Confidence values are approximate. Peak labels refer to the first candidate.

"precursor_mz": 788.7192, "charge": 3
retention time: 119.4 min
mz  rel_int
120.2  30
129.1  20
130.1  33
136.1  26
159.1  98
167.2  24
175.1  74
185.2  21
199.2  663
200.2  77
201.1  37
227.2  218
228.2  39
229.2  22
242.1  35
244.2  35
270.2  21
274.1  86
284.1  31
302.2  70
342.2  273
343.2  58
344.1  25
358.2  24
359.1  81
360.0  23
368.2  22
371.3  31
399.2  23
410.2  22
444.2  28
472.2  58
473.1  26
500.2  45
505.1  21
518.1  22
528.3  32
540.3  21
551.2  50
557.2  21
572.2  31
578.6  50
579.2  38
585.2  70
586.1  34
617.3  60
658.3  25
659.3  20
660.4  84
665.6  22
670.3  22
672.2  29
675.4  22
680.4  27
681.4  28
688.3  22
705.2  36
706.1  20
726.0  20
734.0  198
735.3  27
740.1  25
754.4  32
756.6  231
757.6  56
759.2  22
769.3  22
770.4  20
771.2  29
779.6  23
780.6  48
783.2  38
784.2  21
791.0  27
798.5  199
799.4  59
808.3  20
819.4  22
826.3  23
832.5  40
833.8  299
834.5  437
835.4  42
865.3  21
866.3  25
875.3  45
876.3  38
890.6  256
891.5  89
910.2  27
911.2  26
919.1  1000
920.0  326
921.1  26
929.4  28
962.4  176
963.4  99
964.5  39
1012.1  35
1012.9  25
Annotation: {"y1": 175.1, "y2": 274.1, "y4": 551.2, "y6": 808.3, "y7": 865.3, "y8": 962.4, "y10++": 660.4, "y11++": 734.0, "y12++": 798.5, "y13++": 833.8, "y14++": 890.6, "y15++": 919.1, "b2": 227.2, "b3": 342.2, "b4": 528.3, "b5": 585.2, "b7": 769.3, "a2": 199.2, "imm. Y": 136.1, "imm. W": 159.1, "b5 iso1": 586.1, "y8 iso1": 963.4}
Sequence: LIDWGLAEFYH(+57.02)PGQEYNVR
Confidence in the match: high
Mods: carbamidomethylation on H11
Theoretical neutral mass: 2363.1335 Da
Intensity explained: 54%
Cleavages seen: 14 of 18
Protein: Casein kinase II subunit alpha (Csnk2a1, Q60737)
Residues the ladder does not order: Y10-H11, Q14-E15, Y16-N17

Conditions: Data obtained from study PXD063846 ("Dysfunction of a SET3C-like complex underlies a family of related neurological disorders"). This sample is of Mus musculus origin. The protease here was trypsin. The spectra were recorded with HCD fragmentation. The fragment scans are low resolution (about ±0.5 m/z).